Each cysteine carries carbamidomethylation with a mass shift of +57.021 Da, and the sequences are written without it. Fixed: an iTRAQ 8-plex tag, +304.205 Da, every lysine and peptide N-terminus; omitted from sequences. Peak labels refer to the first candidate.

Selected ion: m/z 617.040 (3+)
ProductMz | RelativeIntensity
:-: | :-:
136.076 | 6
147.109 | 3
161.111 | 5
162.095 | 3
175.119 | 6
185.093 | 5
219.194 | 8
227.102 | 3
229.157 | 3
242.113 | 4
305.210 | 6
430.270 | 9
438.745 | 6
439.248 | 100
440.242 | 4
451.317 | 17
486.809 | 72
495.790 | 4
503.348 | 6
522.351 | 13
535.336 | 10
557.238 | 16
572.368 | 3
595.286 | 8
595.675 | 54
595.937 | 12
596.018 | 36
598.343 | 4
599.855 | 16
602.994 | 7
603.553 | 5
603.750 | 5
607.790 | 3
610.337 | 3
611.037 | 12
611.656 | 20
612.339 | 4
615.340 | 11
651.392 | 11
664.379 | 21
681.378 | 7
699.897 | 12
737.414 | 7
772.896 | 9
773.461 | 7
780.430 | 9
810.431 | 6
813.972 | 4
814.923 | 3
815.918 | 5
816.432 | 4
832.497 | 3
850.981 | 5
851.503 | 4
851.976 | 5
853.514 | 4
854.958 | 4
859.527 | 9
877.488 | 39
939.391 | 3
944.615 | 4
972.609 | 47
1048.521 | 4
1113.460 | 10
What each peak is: 451.317 = y(1) +K, 522.351 = y(2) +A, 651.392 = y(3) +E, 780.430 = y(4) +E, 877.488 = y(5) +P, 439.248 = y(5) 2+, 495.790 = y(6) 2+ +I, 859.527 = b(5), 430.270 = b(5) 2+, 972.609 = b(6) +I, 486.809 = b(6) 2+, 535.336 = b(7) 2+ +P, 599.855 = b(8) 2+ +E, 664.379 = b(9) 2+ +E, 699.897 = b(10) 2+ +A, 944.615 = a(6), 611.037 = precursor-H2O 3+, 227.102 = int PE, 305.210 = cleaved tag
Plausible peptides:
- RVLGEIPEEAK (99%)
Molecular formula: C68[13C]14H141N21[15N]2O24
Protein match: protochlorophyllide reductase (PHATRDRAFT_56588, B7G187)
Location: 460-470
Organism: Phaeodactylum tricornutum
Neutral mass: 1848.098 Da
Residues the ladder does not order: R1-E5

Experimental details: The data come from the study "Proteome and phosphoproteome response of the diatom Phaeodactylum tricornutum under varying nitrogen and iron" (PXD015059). Sample organism: Phaeodactylum tricornutum. Sample details: material: cells. Digestion was done with trypsin. The mass spectrometer used for acquisition was LTQ Orbitrap Velos.